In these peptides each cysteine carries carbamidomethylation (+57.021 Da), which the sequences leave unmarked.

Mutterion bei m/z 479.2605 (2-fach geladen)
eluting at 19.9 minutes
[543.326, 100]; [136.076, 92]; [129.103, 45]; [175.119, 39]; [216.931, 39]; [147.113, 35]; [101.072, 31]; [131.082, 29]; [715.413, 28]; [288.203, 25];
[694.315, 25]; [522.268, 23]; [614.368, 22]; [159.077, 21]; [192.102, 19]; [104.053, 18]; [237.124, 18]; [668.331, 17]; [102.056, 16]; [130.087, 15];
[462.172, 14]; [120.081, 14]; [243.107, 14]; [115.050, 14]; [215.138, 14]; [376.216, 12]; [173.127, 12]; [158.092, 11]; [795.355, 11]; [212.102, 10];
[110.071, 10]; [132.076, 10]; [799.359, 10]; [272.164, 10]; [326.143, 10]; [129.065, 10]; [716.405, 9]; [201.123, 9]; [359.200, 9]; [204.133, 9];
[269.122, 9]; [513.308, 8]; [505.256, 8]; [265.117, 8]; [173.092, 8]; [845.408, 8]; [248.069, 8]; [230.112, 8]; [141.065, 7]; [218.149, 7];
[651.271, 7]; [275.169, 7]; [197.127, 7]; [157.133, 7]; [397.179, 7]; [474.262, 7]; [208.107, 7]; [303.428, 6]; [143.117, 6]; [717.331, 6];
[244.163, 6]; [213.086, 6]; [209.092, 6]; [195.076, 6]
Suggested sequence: GGQTAPASIR
How sure: 0.99
Molecular formula: C39H68N14O14
Mass error: +2.6 ppm
Share of listed intensity explained: 30%
Cleavages seen: 6 of 9
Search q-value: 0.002
Protein's organism: Mus musculus
Termini: one end was not made by the enzyme
Stretches of unproven order: P6-S8
Fragment assignments:
[543.326, 100] (y5); [136.076, 92] (?); [129.103, 45] (?); [175.119, 39] (y1); [216.931, 39] (?); [147.113, 35] (?); [101.072, 31] (immonium Q); [131.082, 29] (?); [715.413, 28] (y7); [288.203, 25] (y2);
[694.315, 25] (?); [522.268, 23] (?); [614.368, 22] (y6); [159.077, 21] (?); [192.102, 19] (?); [104.053, 18] (?); [237.124, 18] (?); [668.331, 17] (?); [102.056, 16] (?); [130.087, 15] (?);
[462.172, 14] (?); [120.081, 14] (?); [243.107, 14] (b3); [115.050, 14] (b2); [215.138, 14] (?); [376.216, 12] (?); [173.127, 12] (?); [158.092, 11] (y1-NH3); [795.355, 11] (?); [212.102, 10] (?);
[110.071, 10] (?); [132.076, 10] (?); [799.359, 10] (?); [272.164, 10] (y5(2+)); [326.143, 10] (b4-H2O); [129.065, 10] (?); [716.405, 9] (?); [201.123, 9] (?); [359.200, 9] (?); [204.133, 9] (?);
[269.122, 9] (?); [513.308, 8] (?); [505.256, 8] (?); [265.117, 8] (?); [173.092, 8] (?); [845.408, 8] (?); [248.069, 8] (?); [230.112, 8] (?); [141.065, 7] (?); [218.149, 7] (?);
[651.271, 7] (?); [275.169, 7] (?); [197.127, 7] (?); [157.133, 7] (?); [397.179, 7] (b5-H2O); [474.262, 7] (?); [208.107, 7] (?); [303.428, 6] (?); [143.117, 6] (?); [717.331, 6] (?);
[244.163, 6] (?); [213.086, 6] (?); [209.092, 6] (?); [195.076, 6] (?)

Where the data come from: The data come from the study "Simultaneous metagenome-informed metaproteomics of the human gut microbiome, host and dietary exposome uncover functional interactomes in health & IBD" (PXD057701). The study covers Homo sapiens and Mus musculus. Stool lysed in 5% SDS, S-trap tryptic digestion, Oasis HLB cleanup; nanoUPLC HSS T3 C18, 155 min gradient; Q Exactive HF-X data-dependent Top10 label-free acquisition. Protease for the digest: trypsin. Peptides were fragmented with HCD.